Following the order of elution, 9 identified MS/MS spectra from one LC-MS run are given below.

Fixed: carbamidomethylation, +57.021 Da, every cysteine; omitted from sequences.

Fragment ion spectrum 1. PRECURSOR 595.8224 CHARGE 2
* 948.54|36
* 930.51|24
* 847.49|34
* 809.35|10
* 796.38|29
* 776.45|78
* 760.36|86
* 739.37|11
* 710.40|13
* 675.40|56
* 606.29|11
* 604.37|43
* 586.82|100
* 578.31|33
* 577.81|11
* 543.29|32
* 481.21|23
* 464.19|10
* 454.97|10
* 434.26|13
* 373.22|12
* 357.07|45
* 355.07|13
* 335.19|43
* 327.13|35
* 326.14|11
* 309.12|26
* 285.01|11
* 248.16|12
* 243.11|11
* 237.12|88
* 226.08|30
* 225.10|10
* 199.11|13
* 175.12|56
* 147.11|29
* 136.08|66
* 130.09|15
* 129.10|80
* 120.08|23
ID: QNTATAGIVSTK
Estimated probability: 0.99
Share of listed intensity explained: 50%
Annotated peaks: 129.10 is y1-H2O, 130.09 is y1-NH3, 147.11 is y1, 225.10 is b2-H2O, 226.08 is b2-NH3, 243.11 is b2, 248.16 is y2, 326.14 is b3-H2O, 327.13 is b3-NH3, 335.19 is y3, 434.26 is y4, 586.82 is precursor-H2O^2, 604.37 is y6, 675.40 is y7, 739.37 is b8-H2O, 776.45 is y8, 847.49 is y9, 948.54 is y10

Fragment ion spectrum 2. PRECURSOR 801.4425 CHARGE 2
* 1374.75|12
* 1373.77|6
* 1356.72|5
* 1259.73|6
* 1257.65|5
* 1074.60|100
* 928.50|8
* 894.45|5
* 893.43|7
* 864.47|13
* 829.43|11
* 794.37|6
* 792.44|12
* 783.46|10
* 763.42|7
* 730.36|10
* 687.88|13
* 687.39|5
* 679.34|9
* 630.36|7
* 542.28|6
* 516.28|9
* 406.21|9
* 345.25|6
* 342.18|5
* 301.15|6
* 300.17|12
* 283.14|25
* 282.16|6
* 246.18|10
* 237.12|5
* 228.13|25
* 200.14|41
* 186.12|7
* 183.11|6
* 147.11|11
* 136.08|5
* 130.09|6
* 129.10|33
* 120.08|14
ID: NIN[Deamidated]GKPITTTTDVVK
Estimated probability: 0.98
Share of listed intensity explained: 63%
Annotated peaks: 129.10 is y1-H2O, 130.09 is y1-NH3, 147.11 is y1, 186.12 is internal GK, 200.14 is a2, 228.13 is b2, 246.18 is y2, 301.15 is internal N[Deamidated]GK, 345.25 is y3, 630.36 is y12^2, 687.88 is y13^2, 763.42 is y7, 792.44 is precursor-H2O^2, 864.47 is y8, 1074.60 is y10, 1259.73 is y12, 1374.75 is y13

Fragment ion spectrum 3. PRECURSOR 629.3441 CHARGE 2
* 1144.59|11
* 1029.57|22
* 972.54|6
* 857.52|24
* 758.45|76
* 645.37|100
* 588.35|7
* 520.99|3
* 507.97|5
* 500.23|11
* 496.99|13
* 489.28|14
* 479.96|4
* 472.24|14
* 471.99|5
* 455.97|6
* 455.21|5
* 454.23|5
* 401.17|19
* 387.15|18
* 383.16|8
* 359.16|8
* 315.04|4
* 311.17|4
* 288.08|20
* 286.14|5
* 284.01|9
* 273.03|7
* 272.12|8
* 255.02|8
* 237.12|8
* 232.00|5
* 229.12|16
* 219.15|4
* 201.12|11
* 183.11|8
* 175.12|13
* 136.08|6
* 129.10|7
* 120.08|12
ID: LDGDVIGVNSLR
Estimated probability: 0.99
Share of listed intensity explained: 75%
Annotated peaks: 175.12 is y1, 201.12 is a2, 229.12 is b2, 272.12 is internal GDV, 286.14 is b3, 288.08 is internal DGD, 383.16 is b4-H2O, 387.15 is internal DGDV, 401.17 is b4, 472.24 is a5, 489.28 is y4, 500.23 is b5, 588.35 is y5, 645.37 is y6, 758.45 is y7, 857.52 is y8, 972.54 is y9, 1029.57 is y10, 1144.59 is y11

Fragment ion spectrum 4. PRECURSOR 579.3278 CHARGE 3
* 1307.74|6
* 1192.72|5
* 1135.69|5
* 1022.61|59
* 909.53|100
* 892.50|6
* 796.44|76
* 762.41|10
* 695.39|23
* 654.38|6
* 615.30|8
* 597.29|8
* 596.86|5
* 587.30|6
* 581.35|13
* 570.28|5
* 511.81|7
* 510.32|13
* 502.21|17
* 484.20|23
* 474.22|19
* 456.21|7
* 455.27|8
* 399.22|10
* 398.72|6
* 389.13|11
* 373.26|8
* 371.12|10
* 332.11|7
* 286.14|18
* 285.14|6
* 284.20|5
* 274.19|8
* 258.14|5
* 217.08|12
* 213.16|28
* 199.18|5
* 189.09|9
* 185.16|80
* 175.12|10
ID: IVSEDGLIITNAHVVR
Estimated probability: 0.99
Share of listed intensity explained: 82%
Annotated peaks: 175.12 is y1, 185.16 is a2, 189.09 is internal SE-CO, 213.16 is b2, 217.08 is internal SE, 274.19 is y2, 284.20 is internal GLI, 286.14 is internal DGL, 332.11 is internal SED, 373.26 is y3, 389.13 is internal SEDG, 398.72 is y7^2, 399.22 is internal DGLI, 455.27 is y8^2, 510.32 is y4, 511.81 is y9^2, 581.35 is y5, 596.86 is y11^2, 654.38 is y12^2, 695.39 is y6, 762.41 is y14^2, 796.44 is y7, 892.50 is y8-NH3, 909.53 is y8, 1022.61 is y9, 1135.69 is y10, 1192.72 is y11, 1307.74 is y12

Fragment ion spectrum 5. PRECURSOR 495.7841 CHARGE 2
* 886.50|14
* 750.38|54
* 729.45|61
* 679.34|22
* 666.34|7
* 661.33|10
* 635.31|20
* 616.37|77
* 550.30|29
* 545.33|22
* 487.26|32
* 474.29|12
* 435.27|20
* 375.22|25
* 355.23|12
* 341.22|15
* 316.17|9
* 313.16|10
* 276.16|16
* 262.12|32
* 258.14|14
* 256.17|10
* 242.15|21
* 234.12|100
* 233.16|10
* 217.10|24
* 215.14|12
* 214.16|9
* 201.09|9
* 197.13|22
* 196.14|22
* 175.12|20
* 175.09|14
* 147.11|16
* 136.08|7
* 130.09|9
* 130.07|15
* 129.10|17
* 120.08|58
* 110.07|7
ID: NFIAAVVEK
Estimated probability: 0.99
Share of listed intensity explained: 56%
Annotated peaks: 120.08 is imm(F), 129.10 is y1-H2O, 130.09 is y1-NH3, 147.11 is y1, 234.12 is a2, 242.15 is internal AAV, 256.17 is internal IAA, 258.14 is y2-H2O, 262.12 is b2, 276.16 is y2, 341.22 is internal AAVV, 355.23 is internal IAAV, 375.22 is y3, 474.29 is y4, 545.33 is y5, 616.37 is y6, 729.45 is y7

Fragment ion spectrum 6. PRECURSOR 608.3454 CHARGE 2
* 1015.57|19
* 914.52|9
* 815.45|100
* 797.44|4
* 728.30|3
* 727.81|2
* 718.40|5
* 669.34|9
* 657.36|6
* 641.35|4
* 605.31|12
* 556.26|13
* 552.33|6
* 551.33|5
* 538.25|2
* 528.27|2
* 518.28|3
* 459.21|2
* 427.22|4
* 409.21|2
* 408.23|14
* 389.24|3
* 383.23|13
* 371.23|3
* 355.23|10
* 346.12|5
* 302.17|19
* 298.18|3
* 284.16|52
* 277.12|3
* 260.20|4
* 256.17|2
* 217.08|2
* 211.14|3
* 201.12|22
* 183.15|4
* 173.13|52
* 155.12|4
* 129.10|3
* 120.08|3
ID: SLTVPLSEELK
Estimated probability: 0.99
Share of listed intensity explained: 88%
Annotated peaks: 129.10 is y1-H2O, 173.13 is a2, 183.15 is internal PL-CO, 201.12 is b2, 211.14 is internal PL, 217.08 is internal SE, 260.20 is y2, 284.16 is b3-H2O, 298.18 is internal TVP, 302.17 is b3, 346.12 is internal SEE, 371.23 is y3-H2O, 383.23 is b4-H2O, 389.24 is y3, 408.23 is y7^2, 427.22 is internal PLSE, 459.21 is internal LSEE, 518.28 is y4, 556.26 is internal PLSEE, 605.31 is y5, 669.34 is internal PLSEEL, 718.40 is y6, 797.44 is y7-H2O, 815.45 is y7, 914.52 is y8, 1015.57 is y9

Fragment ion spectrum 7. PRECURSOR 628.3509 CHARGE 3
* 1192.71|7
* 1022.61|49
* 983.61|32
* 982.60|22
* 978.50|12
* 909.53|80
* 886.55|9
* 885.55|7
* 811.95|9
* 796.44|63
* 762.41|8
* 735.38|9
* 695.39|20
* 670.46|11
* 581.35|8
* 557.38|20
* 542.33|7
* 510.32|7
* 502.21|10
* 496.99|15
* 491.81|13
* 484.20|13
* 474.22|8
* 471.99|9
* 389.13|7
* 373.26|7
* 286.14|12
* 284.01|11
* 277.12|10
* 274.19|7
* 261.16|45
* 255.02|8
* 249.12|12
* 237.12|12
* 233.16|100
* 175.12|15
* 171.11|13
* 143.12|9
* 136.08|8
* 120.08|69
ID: FIVSEDGLIITNAHVVR
Estimated probability: 0.99
Share of listed intensity explained: 67%
Annotated peaks: 120.08 is imm(F), 143.12 is internal GL-CO, 171.11 is internal GL, 175.12 is y1, 233.16 is a2, 261.16 is b2, 274.19 is y2, 286.14 is internal DGL, 373.26 is y3, 389.13 is internal SEDG, 510.32 is y4, 581.35 is y5, 695.39 is y6, 762.41 is y14^2, 796.44 is y7, 811.95 is y15^2, 909.53 is y8, 1022.61 is y9, 1192.71 is y11

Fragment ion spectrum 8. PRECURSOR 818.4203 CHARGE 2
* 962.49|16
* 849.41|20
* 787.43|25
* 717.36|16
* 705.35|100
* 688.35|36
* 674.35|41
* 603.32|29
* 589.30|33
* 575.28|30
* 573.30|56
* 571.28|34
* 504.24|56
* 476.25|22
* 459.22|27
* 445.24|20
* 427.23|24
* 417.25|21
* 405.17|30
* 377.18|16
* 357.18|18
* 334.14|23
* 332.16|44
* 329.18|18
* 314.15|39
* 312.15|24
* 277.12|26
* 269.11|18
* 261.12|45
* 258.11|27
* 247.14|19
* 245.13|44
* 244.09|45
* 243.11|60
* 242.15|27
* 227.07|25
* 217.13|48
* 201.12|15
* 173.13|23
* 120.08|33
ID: AGEFVVALGSPFSLQN
Estimated probability: 0.99
Share of listed intensity explained: 65%
Annotated peaks: 120.08 is imm(F), 242.15 is internal ALG, 243.11 is y2-H2O, 244.09 is y2-NH3, 258.11 is b3, 261.12 is y2, 314.15 is internal SPF-H2O, 329.18 is internal SLQ, 332.16 is internal SPF, 334.14 is internal GEF, 357.18 is y3-NH3, 377.18 is a4, 405.17 is b4, 417.25 is internal FVVA, 445.24 is internal PFSL, 476.25 is a5, 504.24 is b5, 573.30 is internal PFSLQ, 603.32 is b6, 674.35 is b7, 705.35 is y6, 787.43 is b8, 849.41 is y8, 962.49 is y9

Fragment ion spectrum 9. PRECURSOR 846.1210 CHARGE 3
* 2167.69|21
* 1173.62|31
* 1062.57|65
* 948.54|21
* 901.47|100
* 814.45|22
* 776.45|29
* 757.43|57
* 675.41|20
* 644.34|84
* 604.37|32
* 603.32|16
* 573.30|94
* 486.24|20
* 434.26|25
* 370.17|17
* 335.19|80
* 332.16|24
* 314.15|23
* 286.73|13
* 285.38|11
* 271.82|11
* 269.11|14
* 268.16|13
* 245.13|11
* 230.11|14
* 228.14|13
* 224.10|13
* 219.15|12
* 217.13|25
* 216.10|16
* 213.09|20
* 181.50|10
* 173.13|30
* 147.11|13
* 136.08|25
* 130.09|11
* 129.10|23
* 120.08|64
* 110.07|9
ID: [Acetyl]-GEFVVALGSPFSLQNTATAGIVSTK
Estimated probability: 0.90
Share of listed intensity explained: 49%
Annotated peaks: 120.08 is imm(F), 129.10 is y1-H2O, 130.09 is y1-NH3, 147.11 is y1, 230.11 is internal TAG, 314.15 is internal SPF-H2O, 332.16 is internal SPF, 335.19 is y3, 434.26 is y4, 573.30 is internal PFSLQ, 604.37 is y6, 675.41 is y7, 776.45 is y8, 948.54 is y10, 1062.57 is y11, 1173.62 is y12-NH3

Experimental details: The analysed material came from Homo sapiens. Fragmented using HCD.